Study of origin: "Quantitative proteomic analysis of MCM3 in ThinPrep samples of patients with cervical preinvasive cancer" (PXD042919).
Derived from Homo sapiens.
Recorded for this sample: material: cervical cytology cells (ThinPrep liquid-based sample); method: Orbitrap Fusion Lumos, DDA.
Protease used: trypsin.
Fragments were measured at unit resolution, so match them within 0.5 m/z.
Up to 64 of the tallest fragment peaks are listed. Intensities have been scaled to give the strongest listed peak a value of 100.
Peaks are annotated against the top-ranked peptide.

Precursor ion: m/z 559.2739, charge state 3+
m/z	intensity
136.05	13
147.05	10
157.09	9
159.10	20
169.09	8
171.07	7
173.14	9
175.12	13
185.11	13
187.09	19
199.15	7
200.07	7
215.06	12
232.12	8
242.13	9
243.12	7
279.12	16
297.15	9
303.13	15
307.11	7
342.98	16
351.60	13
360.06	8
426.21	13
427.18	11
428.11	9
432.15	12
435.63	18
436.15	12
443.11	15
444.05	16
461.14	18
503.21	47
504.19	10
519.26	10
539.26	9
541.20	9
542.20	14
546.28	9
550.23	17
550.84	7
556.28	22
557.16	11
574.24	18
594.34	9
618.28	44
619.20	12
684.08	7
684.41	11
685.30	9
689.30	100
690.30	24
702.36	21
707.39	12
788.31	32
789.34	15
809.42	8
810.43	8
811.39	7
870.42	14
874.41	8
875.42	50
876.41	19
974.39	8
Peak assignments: {"175.12": "y(1) +R", "303.13": "y(2) +Q", "432.15": "y(3) +E", "503.21": "y(4) +A", "618.28": "y(5) +D", "689.30": "y(6) +A", "788.31": "y(7) +V", "875.42": "y(8) +S", "974.39": "y(9) +V", "232.12": "b(2) +QC", "360.06": "b(3) +Q", "461.14": "b(4) +T", "574.24": "b(5) +L", "702.36": "b(6) +Q", "157.09": "y(1)-H2O", "215.06": "b(2)-NH3", "443.11": "b(4)-H2O", "556.28": "b(5)-H2O", "870.42": "b(8)-H2O", "546.28": "a(5)", "504.19": "y(4)+i", "619.20": "y(5)+i", "690.30": "y(6)+i", "789.34": "y(7)+i", "876.41": "y(8)+i"}
ID: QCQTLQVSVADAEQR
ID confidence: secure, 99%
Not ruled out: nothing close
Precursor mass error: +0.2 ppm
Explained intensity: 57%
Backbone bonds with an ion: 13 of 14
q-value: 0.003
Protein's organism: Homo sapiens